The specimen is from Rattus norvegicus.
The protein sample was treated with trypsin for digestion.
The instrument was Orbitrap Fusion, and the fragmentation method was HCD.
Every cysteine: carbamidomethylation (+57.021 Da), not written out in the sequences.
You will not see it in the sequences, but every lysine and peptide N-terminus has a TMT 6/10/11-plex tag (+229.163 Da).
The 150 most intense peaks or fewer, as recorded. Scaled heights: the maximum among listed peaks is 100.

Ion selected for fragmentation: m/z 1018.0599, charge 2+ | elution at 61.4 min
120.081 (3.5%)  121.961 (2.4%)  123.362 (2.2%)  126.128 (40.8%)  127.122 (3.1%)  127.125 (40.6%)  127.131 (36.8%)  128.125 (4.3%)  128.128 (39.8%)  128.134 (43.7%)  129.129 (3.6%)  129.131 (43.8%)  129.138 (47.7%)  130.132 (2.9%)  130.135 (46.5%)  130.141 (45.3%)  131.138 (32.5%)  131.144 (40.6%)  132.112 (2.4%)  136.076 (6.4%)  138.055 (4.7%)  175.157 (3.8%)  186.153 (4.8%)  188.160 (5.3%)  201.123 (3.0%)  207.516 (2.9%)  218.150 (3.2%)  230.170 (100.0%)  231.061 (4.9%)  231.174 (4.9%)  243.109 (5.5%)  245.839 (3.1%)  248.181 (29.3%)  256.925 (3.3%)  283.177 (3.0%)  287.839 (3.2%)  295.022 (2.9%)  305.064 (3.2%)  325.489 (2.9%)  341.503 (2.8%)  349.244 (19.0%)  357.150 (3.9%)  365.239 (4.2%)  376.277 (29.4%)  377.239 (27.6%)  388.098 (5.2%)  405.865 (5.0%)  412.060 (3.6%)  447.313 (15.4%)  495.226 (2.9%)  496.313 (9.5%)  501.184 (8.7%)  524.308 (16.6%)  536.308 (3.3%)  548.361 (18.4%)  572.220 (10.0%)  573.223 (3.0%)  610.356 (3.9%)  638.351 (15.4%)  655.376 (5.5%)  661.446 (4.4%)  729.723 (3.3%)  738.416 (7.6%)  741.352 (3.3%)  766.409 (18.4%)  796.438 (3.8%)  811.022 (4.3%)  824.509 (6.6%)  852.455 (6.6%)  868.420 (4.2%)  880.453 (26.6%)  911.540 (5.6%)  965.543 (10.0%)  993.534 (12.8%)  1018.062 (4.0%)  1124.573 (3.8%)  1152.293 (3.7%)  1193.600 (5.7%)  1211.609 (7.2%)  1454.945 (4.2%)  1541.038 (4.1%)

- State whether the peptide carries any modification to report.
  No, none.

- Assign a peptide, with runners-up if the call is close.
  {"FFNQNIMSYITAK": "99%"}

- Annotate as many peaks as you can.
  - 376.277: y1
- 447.313: y2
- 548.361: y3
- 661.446: y4
- 824.509: y5
- 911.540: y6
- 377.239: b1
- 524.308: b2
- 638.351: b3
- 766.409: b4
- 880.453: b5
- 993.534: b6
- 1124.573: b7
- 1211.609: b8
- 1193.600: b8-H2O
- 349.244: a1
- 496.313: a2
- 610.356: a3
- 738.416: a4
- 852.455: a5
- 965.543: a6
- 1018.062: parent^2+
- 243.109: internal-NQ
- 357.150: internal-NQN
- 495.226: internal-IMSY
- 120.081: immonium F
- 136.076: immonium Y
- 230.170: cleaved tag
- 126.128: tag reporter
- 127.122: tag reporter
- 127.125: tag reporter
- 127.131: tag reporter
- 128.125: tag reporter
- 128.128: tag reporter
- 128.134: tag reporter
- 129.129: tag reporter
- 129.131: tag reporter
- 129.138: tag reporter
- 130.132: tag reporter
- 130.135: tag reporter
- 130.141: tag reporter
- 131.138: tag reporter
- 131.144: tag reporter
- 231.174: cleaved tag isotope

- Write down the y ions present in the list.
  y1, y2, y3, y4, y5 and y6.

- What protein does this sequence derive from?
  Striatin-interacting protein 1 (Strip1, G3V8E2), residues 671 to 683.

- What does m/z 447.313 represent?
  For m/z 447.313, the assignment is y2: the last 2 residues (AK), charge 1+.

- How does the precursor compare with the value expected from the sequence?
  Using the theoretical m/z of 1018.0580, one obtains an error of +1.9 ppm.